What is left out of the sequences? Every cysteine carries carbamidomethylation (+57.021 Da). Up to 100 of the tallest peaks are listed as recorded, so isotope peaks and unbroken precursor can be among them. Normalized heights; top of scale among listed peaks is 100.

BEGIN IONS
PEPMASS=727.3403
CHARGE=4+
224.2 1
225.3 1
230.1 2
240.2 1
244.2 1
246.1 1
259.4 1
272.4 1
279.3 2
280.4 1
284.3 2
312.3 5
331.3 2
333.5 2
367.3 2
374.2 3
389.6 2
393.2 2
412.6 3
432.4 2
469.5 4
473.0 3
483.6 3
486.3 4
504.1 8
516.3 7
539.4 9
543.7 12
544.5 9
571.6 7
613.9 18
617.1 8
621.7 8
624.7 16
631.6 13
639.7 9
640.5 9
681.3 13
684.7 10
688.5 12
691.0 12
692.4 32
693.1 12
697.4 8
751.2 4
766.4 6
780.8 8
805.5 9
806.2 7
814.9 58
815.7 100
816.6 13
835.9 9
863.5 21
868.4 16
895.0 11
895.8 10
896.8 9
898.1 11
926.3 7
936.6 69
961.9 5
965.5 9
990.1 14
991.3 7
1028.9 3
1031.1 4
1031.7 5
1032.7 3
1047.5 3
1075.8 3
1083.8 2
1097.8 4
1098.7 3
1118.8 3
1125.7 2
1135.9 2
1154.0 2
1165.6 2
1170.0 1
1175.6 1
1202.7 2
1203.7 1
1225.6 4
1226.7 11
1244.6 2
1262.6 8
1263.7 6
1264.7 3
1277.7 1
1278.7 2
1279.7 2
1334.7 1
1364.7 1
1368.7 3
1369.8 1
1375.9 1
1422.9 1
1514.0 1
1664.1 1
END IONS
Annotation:
504.1 y4
805.5 y6 +WN(+0.98)
965.5 y7 +C
1262.6 y10 +PTV
814.9 y14(2+)
543.7 y14(3+)
895.0 y15(2+) +C
374.2 b3 +YPI
868.4 b7
1031.7 b8 +Y
516.3 b8(2+)
1278.7 b10 +SC
639.7 b10(2+)
1047.5 y8-17
1244.6 y10-18
688.5 b11(2+) or y11(2+)
1032.7 b8 isotope
1263.7 y10 isotope
1279.7 b10 isotope
Proposed sequence: YPIHQTQYSCPGVLPTVCWN(+0.98)GYHK
Certainty: 95%
Other contenders: none in contention
Modifications: deamidation on N20 | Formula: C132H188N34O37S2 | Precursor mass error: +0.2 ppm | Backbone bonds with an ion: 9 of 23 | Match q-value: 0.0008 | Protein: Nuclear envelope pore membrane protein POM 121C (POM121C, A8CG34) | Residues: 209-232 | Precursor neutral mass: 2905.332 Da | Order not shown by the fragments: Y1-I3, H4-Q7, P11-L14, P15-V17, W19-N20, G21-K24

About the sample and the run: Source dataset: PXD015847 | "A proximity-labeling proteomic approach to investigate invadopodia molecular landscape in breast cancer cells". Material from Homo sapiens was analysed. Conditions of this sample: strain: MDA-MB-231; material: cells; extract: avidin pulldown of biotinylated proteins. Digest: trypsin. Instrument | LTQ Orbitrap Velos. Low-resolution MS/MS; allow 0.5 m/z on fragment masses.